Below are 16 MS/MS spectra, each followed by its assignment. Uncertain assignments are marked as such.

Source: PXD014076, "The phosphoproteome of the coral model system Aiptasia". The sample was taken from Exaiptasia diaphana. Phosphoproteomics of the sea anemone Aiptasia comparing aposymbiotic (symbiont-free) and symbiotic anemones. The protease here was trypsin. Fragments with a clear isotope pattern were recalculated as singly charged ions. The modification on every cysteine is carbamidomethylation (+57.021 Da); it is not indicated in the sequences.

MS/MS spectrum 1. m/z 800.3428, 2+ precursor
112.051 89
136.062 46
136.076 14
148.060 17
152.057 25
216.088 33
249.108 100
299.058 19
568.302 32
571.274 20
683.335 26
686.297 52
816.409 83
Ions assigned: 148.060: y1 +E; 249.108: y2 +T; 816.409: y8; 571.274: b6-H3PO4; 686.297: b7-H3PO4
Match: SLSET[Phospho]ADPSGVNITE
Posterior probability: 30%
Next best: SLS[Phospho]ETADPSGVNITE (confidence 30%); S[Phospho]LSETADPSGVNITE (confidence 30%)
Localization is not certain.
Taxon: Exaiptasia diaphana
Precursor neutral mass: 1598.671 Da

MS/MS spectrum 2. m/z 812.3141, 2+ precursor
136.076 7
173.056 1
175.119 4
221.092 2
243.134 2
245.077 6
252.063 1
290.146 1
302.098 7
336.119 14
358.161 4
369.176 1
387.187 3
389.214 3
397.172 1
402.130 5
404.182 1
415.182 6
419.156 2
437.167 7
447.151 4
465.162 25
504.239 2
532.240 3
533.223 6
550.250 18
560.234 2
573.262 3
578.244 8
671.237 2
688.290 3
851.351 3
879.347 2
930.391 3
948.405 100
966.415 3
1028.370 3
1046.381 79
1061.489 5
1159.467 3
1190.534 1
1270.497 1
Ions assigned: 175.119: y1 +R; 290.146: y2 +D; 389.214: y3 +V; 504.239: y4 +D; 671.237: y5 +S[Phospho]; 1046.381: y8 +PYD; 1159.467: y9 +I; 221.092: b2 +YG; 336.119: b3 +D; 465.162: b4 +E; 578.244: b5 +I; 573.262: y5-H3PO4; 688.290: y6-H3PO4; 851.351: y7-H3PO4; 948.405: y8-H3PO4; 1028.370: y8-H2O; 1061.489: y9-H3PO4; 1190.534: y10-H3PO4; 1270.497: y10-H2O; 447.151: b4-H2O; 560.234: b5-H2O; 437.167: a4; 550.250: a5; 173.056: internal GD; 243.134: internal EI; 245.077: internal DE; 302.098: internal GDE; 358.161: internal DEI; 415.182: internal GDEI; 136.076: Y immonium
Match: YGDEIPYDS[Phospho]DVDR
Posterior probability: 99%
Next best: none in contention
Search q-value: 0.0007
Taxon: Exaiptasia diaphana
Precursor neutral mass: 1622.614 Da

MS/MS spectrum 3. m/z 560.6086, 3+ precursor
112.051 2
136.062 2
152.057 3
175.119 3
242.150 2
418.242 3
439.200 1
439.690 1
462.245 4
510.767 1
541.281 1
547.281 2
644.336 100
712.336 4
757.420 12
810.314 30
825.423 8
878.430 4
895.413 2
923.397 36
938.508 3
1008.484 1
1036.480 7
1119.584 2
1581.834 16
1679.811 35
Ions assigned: 175.119: y1 +R; 418.242: y3 +KD; 547.281: y4 +E; 644.336: y5 +P; 757.420: y6 +I; 810.314: b7; 923.397: b8 +L; 1036.480: b9 +I; 712.336: b7-H3PO4; 825.423: b8-H3PO4; 938.508: b9-H3PO4; 1008.484: a9; 1679.811: parent
Match: RS[Phospho]SLDNGLIPEKDR
Posterior probability: 50%
Next best: RSS[Phospho]LDNGLIPEKDR (confidence 45%)
Localization is not certain.
Taxon: Exaiptasia diaphana
Precursor neutral mass: 1678.804 Da

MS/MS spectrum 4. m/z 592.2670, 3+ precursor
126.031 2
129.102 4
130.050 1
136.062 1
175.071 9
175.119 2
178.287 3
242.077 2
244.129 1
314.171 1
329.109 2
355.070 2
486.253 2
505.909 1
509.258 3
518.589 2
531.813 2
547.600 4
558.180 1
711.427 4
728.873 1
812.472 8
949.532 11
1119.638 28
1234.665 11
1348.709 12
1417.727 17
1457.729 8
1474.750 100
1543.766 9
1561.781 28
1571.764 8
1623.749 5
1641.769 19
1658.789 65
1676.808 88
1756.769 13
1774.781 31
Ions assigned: 175.119: y1 +R; 711.427: y6; 812.472: y7 +T; 949.532: y8 +H; 531.813: y9++ +L; 1119.638: y10 +G; 1234.665: y11 +D; 1348.709: y12 +N; 1417.727: y13-H2O; 1474.750: y14-H2O; 1561.781: y15-H3PO4; 242.077: b3-H3PO4; 329.109: b4-H3PO4; 558.180: b6-H3PO4; 1774.781: parent
Match: DS[Phospho]GSNDGLHTPSRPVR
Posterior probability: 50%
Next best: DSGS[Phospho]NDGLHTPSRPVR (confidence 50%)
Localization is not certain.
Precursor neutral mass: 1773.779 Da

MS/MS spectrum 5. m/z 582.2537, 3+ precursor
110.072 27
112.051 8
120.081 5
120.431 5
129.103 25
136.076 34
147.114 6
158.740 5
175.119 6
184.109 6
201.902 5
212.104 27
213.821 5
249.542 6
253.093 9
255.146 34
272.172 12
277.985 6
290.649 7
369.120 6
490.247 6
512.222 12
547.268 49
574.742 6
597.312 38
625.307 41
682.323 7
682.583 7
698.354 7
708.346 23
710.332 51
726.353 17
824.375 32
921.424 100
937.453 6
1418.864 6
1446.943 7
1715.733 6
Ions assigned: 175.119: y1 +R; 272.172: y2 +P; 490.247: y4 +SM; 547.268: y5 +G; 710.332: y6 +Y; 824.375: y7 +N; 921.424: y8 +P; 625.307: y11++ +NLT; 255.146: y2-NH3; 512.222: b5-H3PO4; 726.353: b7-H3PO4; 937.453: b9-H3PO4; 184.109: internal PN-CO; 212.104: internal PN; 136.076: Y immonium
Match: GS[Phospho]RDNLTPNYGSMPR
Posterior probability: 80%
Next best: GSRDNLT[Phospho]PNYGSMPR (confidence 20%)
Localization is not certain.
Taxon: Exaiptasia diaphana
Precursor neutral mass: 1743.739 Da

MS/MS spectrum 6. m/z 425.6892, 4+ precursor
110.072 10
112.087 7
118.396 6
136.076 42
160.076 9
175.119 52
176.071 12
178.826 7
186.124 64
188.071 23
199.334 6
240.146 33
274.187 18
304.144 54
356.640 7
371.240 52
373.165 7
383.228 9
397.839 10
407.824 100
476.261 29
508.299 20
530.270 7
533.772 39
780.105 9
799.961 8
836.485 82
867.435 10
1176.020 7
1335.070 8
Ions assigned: 175.119: y1 +R; 274.187: y2 +V; 371.240: y3 +P; 186.124: y3++; 508.299: y4 +H; 383.228: y6++ +TR; 836.485: y7 +A; 476.261: y8++ +D; 533.772: y9++ +D; 304.144: b2 +RM[Oxidation]; 240.146: b2-CH4SO; 373.165: b3-H3PO4; 110.072: H immonium; 112.087: R-NH3 immonium; 136.076: Y immonium
Match: RM[Oxidation]S[Phospho]YDDATRHPVR
Posterior probability: 95%
Next best: none in contention
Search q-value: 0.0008
Precursor neutral mass: 1698.728 Da

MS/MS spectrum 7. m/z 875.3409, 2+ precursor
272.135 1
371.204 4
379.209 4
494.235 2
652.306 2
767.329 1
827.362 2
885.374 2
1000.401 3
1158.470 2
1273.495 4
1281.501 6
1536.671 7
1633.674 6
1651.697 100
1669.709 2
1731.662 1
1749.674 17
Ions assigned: 379.209: y3 +FGR; 494.235: y4 +D; 885.374: y7 +EFD; 1000.401: y8 +D; 272.135: b2 +DR; 371.204: b3 +V; 1281.501: y11-H3PO4; 1536.671: y13-H3PO4; 652.306: b6-H3PO4; 767.329: b7-H3PO4; 1158.470: b10-H3PO4; 1273.495: b11-H3PO4; 1749.674: parent
Match: DRVPS[Phospho]DDEFDDFGR
Posterior probability: 99%
Next best: none in contention
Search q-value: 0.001
Precursor neutral mass: 1748.667 Da

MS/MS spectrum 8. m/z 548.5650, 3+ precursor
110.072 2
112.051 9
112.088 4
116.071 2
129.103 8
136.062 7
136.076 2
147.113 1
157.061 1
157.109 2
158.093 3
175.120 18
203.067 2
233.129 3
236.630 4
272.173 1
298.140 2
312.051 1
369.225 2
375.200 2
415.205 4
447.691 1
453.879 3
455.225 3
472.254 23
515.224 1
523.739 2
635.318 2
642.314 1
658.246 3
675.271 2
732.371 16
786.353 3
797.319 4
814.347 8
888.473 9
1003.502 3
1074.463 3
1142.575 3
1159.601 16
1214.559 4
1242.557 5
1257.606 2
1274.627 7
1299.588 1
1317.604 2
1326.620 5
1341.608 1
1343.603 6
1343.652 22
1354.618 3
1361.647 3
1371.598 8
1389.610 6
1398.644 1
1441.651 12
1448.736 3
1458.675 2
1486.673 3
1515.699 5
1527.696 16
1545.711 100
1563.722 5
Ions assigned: 175.120: y1 +R; 375.200: y3 +AE; 472.254: y4 +P; 236.630: y4++; 635.318: y5 +Y; 732.371: y6 +P; 888.473: y7 +R; 1003.502: y8 +D; 1159.601: y9 +R; 1274.627: y10 +D; 203.067: b2 +SD; 157.109: y1-H2O; 158.093: y1-NH3; 455.225: y4-NH3; 1142.575: y9-NH3; 1257.606: y10-NH3; 1343.652: y11-H3PO4; 1458.675: y12-H3PO4; 658.246: b6-H3PO4; 814.347: b7-H3PO4; 1074.463: b9-H3PO4; 1242.557: b11-H3PO4; 1371.598: b12-H3PO4; 298.140: internal PAE; 112.088: R-NH3 immonium; 136.076: Y immonium
Match: SDS[Phospho]DRDRPYPAER
Posterior probability: 90%
Next best: S[Phospho]DSDRDRPYPAER (confidence 10%)
Localization is not certain.
Precursor neutral mass: 1642.673 Da

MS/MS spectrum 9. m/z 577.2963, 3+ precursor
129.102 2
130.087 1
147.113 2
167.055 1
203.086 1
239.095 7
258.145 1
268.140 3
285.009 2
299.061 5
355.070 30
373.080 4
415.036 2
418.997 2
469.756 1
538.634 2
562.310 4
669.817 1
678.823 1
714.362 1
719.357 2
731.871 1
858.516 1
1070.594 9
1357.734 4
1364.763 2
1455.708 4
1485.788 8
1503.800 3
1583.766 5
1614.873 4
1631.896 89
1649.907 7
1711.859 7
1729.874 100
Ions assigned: 147.113: y1 +K; 858.516: y7; 1070.594: y9 +PD; 731.871: y12++ +PKS[Phospho]; 268.140: b2 +[Gln->pyro-Glu]-QR; 678.823: b11++; 1455.708: b12 +V; 1583.766: b13 +Q; 129.102: y1-H2O; 130.087: y1-NH3; 258.145: y2-NH3; 1364.763: y12-H3PO4; 562.310: b5-H3PO4; 669.817: b11-H2O++; 1357.734: b12-H3PO4; 719.357: b12-H2O++; 1485.788: b13-H3PO4; 1729.874: parent
Match: [Gln->pyro-Glu]-QRPKS[Phospho]PDRVQTVQK
Posterior probability: 90%
Next best: none in contention
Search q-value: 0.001
Precursor neutral mass: 1728.867 Da

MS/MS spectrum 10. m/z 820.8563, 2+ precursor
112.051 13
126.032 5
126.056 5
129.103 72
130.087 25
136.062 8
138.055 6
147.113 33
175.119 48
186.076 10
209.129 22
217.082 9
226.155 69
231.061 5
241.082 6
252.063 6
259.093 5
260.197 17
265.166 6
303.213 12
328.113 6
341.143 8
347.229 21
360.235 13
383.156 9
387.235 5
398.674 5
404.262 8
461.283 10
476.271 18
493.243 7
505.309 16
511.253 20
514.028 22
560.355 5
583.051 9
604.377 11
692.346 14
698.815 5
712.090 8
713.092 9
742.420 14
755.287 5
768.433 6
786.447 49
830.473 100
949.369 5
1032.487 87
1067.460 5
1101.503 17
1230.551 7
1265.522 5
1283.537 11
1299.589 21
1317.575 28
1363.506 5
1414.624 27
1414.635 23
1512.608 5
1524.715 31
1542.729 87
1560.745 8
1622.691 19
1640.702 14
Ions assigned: 147.113: y1 +K; 260.197: y2 +I; 347.229: y3 +S; 476.271: y4 +E; 692.346: y6 +SE; 1032.487: y9 +PDQ; 1512.608: y13; 226.155: b2 +KP; 949.369: b8; 129.103: y1-H2O; 130.087: y1-NH3; 1101.503: y10-H3PO4; 1230.551: y11-H3PO4; 1317.575: y12-H3PO4; 1414.635: y13-H3PO4; 209.129: b2-NH3; 511.253: b5-H3PO4; 1067.460: b10-H3PO4; 1283.537: b12-H3PO4; 1363.506: b12-H2O; 698.815: b13-H3PO4++; 1640.702: parent; 341.143: internal PDQ
Match: KPSES[Phospho]PDQSEESIK
Posterior probability: 95%
Next best: none in contention
Precursor neutral mass: 1639.698 Da

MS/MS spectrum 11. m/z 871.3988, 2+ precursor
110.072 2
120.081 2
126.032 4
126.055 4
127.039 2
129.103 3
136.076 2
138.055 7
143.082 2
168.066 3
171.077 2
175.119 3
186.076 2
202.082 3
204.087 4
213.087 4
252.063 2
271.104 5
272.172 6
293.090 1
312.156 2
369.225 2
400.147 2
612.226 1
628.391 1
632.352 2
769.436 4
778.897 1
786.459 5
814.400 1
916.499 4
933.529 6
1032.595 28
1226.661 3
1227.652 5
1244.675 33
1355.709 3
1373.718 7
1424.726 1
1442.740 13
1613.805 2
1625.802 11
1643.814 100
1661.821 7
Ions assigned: 175.119: y1 +R; 272.172: y2 +P; 628.391: y5 +SIR; 786.459: y7 +SA; 933.529: y8 +F; 1032.595: y9 +V; 1244.675: y11 +PD; 1373.718: y12 +E; 202.082: b2 +SN; 769.436: y7-NH3; 916.499: y8-NH3; 1226.661: y11-H2O; 1227.652: y11-NH3; 1355.709: y12-H2O; 1442.740: y13-H3PO4; 778.897: y14-H3PO4++; 271.104: b3-H3PO4; 400.147: b4-H3PO4; 612.226: b6-H3PO4; 213.087: internal PD; 312.156: internal PDV; 120.081: F immonium
Match: SNS[Phospho]EPDVFSASIRPR
Posterior probability: 99%
Next best: none in contention
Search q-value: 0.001
Taxon: Exaiptasia diaphana
Precursor neutral mass: 1740.783 Da

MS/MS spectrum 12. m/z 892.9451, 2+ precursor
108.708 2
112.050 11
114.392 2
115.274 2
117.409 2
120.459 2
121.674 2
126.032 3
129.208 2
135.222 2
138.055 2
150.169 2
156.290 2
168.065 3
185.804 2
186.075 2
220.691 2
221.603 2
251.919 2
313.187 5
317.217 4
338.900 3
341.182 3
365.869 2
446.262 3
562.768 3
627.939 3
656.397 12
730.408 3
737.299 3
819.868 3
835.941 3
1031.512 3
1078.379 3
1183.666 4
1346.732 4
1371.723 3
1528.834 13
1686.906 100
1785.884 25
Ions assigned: 317.217: y3 +GLK; 446.262: y4 +E; 656.397: y6 +PL; 1183.666: y11; 1346.732: y12 +Y; 730.408: y13++ +I; 1528.834: y14-H2O; 341.182: b4-H3PO4; 1031.512: b10-H3PO4
Match: S[Phospho]ASIYGDNKLPLEGLK
Posterior probability: 50%
Next best: SAS[Phospho]IYGDNKLPLEGLK (confidence 40%)
Localization is not certain.
Precursor neutral mass: 1783.876 Da

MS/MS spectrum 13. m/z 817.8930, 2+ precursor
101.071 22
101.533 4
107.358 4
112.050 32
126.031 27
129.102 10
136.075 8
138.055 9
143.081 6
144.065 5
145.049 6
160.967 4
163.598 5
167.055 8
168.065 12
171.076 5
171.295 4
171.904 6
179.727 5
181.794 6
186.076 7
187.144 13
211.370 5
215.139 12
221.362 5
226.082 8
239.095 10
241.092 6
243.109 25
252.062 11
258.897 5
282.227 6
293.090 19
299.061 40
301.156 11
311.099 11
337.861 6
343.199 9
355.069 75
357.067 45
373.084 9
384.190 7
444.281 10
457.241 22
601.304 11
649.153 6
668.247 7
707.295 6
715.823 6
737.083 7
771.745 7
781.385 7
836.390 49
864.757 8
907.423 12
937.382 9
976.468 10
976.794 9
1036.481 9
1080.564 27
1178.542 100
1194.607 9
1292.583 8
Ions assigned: 444.281: y4; 836.390: y7 +PQS[Phospho]; 907.423: y8 +A; 1178.542: y11 +PSS; 1292.583: y12 +N; 215.139: b2 +TL; 343.199: b3 +Q; 457.241: b4 +N; 129.102: y1-H2O; 1080.564: y11-H3PO4; 1194.607: y12-H3PO4; 781.385: b8-H2O; 187.144: a2; 384.190: internal SAPQ; 101.071: Q immonium
Match: TLQNPSSAPQS[Phospho]PSLK
Posterior probability: 85%
Next best: none in contention
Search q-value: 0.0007
Taxon: Exaiptasia diaphana
Precursor neutral mass: 1633.771 Da

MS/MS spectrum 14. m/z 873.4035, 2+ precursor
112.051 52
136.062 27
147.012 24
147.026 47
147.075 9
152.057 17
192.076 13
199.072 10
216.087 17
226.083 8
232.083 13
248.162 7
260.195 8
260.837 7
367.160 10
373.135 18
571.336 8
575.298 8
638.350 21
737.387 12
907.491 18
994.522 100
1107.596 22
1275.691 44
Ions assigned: 260.195: y2 +IK; 907.491: y8; 994.522: y9 +S; 1107.596: y10 +I; 1275.691: y12 +PA; 638.350: y12++; 737.387: y14-H2O++; 373.135: b4-H3PO4
Match: S[Phospho]SSEPAISSGQFDIIK
Posterior probability: 35%
Next best: SSS[Phospho]EPAISSGQFDIIK (confidence 35%); SS[Phospho]SEPAISSGQFDIIK (confidence 20%)
Localization is not certain.
Taxon: Exaiptasia diaphana
Precursor neutral mass: 1744.792 Da

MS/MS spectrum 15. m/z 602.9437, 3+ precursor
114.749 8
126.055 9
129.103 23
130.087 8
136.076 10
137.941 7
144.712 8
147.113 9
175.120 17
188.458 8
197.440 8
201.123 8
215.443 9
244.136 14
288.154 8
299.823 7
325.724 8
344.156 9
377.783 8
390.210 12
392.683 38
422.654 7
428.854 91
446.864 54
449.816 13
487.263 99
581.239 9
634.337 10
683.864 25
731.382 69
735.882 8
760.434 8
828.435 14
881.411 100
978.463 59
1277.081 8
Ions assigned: 175.120: y1 +R; 390.210: y4 +GAS; 487.263: y5 +P; 244.136: y5++; 634.337: y6 +F; 731.382: y7 +P; 828.435: y8 +P; 683.864: y13++; 344.156: b7-H3PO4++; 392.683: b8-H3PO4++; 881.411: b9-H3PO4; 978.463: b10-H3PO4
Match: GS[Phospho]DTSTRPPPPFPGASR
Posterior probability: 70%
Next best: GSDT[Phospho]STRPPPPFPGASR (confidence 25%)
Localization is not certain.
Taxon: Exaiptasia diaphana
Precursor neutral mass: 1805.809 Da

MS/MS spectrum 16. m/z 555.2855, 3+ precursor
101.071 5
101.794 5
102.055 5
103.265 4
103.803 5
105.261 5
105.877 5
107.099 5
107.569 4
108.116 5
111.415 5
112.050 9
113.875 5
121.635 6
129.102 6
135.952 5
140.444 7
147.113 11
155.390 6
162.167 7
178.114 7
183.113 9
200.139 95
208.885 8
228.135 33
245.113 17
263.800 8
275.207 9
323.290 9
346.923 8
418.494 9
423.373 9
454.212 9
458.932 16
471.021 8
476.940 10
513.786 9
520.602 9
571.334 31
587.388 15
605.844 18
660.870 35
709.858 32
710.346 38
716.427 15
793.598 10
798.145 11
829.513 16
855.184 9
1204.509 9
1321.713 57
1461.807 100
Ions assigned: 147.113: y1 +K; 275.207: y2 +K; 587.388: y5 +NVV; 716.427: y6 +E; 829.513: y7 +L; 571.334: y10++ +PSQ; 228.135: b2 +NL; 129.102: y1-H2O; 605.844: y11-H3PO4++; 709.858: y12-H2O++; 710.346: y12-NH3++; 200.139: a2; 101.071: Q immonium; 102.055: E immonium
Match: NLQS[Phospho]PSQLENVVKK
Posterior probability: 99%
Next best: none in contention
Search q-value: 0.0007
Taxon: Exaiptasia diaphana
Precursor neutral mass: 1662.835 Da